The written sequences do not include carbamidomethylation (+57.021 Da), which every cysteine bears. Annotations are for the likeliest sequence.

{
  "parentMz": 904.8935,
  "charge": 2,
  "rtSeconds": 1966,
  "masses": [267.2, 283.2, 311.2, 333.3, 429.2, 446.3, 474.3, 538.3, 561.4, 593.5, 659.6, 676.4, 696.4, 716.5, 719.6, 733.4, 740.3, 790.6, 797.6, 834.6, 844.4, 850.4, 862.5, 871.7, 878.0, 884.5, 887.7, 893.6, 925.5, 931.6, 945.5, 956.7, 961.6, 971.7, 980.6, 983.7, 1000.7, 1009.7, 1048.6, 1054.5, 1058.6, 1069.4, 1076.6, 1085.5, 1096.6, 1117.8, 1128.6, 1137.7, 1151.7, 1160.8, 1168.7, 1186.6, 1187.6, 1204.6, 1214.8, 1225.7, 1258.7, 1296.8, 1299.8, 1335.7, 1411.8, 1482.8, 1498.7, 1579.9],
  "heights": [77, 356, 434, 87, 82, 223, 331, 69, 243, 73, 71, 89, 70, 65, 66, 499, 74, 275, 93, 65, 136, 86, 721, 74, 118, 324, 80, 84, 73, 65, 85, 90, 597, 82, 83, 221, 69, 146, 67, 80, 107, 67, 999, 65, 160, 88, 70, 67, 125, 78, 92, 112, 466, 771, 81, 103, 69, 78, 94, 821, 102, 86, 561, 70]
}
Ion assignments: y3 +ASR = 333.3, y4 +I = 446.3, y5 +D = 561.4, y6 +D = 676.4, y7 +G = 733.4, y8 +E = 862.5, y9 +V = 961.6, y10 +D = 1076.6, y11 +Q = 1204.6, y12 +M = 1335.7, y13 +Y = 1498.7, b2 +FY = 311.2, b3 +Y = 474.3, y4-NH3 = 429.2, y8-H2O = 844.4, y11-H2O = 1186.6, y11-NH3 = 1187.6, a2 = 283.2, a8 = 1048.6, y10-H2O or b8-H2O = 1058.6
Interpretation: FYYMQDVEGDDIASR
Confidence: 99%
Modified residues: none
Formula: C79H113N19O28S
Monoisotopic mass: 1807.7723 Da
Matched intensity: 64%
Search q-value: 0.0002

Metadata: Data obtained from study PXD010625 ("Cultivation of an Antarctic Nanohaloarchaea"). Experimental condition: run type: fraction series; organism: Candidatus Nanohaloarchaeum antarcticus with Halorubrum lacusprofundi (enrichment co-culture); material: cells (whole cell protein extract); extract: SDS-PAGE gel slice, in-gel trypsin digest; fraction: gel slice 52-95 kDa. Enzyme used for proteolysis: trypsin. Run on Orbitrap Fusion Lumos. Fragment tolerance: 0.5 m/z.